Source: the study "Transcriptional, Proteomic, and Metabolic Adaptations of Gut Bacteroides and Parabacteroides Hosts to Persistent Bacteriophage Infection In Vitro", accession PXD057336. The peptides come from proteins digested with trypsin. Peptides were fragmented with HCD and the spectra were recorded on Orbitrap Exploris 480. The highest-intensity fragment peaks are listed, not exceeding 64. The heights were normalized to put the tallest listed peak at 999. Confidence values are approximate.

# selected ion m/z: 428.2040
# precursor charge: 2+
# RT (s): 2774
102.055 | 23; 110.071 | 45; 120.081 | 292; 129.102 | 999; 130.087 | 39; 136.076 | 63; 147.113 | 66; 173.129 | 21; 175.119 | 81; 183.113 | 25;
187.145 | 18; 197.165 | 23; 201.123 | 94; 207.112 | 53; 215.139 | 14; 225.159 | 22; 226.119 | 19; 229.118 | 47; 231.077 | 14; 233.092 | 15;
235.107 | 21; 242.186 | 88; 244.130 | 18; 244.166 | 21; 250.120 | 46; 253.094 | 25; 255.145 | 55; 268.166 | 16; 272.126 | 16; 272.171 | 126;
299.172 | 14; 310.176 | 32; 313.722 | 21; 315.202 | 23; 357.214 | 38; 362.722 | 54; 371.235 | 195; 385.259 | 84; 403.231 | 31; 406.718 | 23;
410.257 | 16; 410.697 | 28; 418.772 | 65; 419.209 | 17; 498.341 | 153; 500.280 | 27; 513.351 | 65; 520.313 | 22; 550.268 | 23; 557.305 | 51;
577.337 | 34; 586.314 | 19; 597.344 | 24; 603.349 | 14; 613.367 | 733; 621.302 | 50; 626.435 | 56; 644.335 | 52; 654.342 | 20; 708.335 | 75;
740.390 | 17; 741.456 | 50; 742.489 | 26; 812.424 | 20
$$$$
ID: FSAM[Oxidation]LDR - 0.90
PTMs: oxidation on M4
Elemental formula: C36H58N10O12S
Monoisotopic mass: 854.3956 Da
Precursor error: -2.6 ppm
Intensity explained: 16%
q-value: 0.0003
Precursor neutral mass: 854.393 Da
Assignments: 175.119: y1, 403.231: y3, 550.268: y4, 621.302: y5, 708.335: y6, 235.107: b2, 557.305: y5-CH4SO, 644.335: y6-CH4SO, 207.112: a2, 120.081: immonium F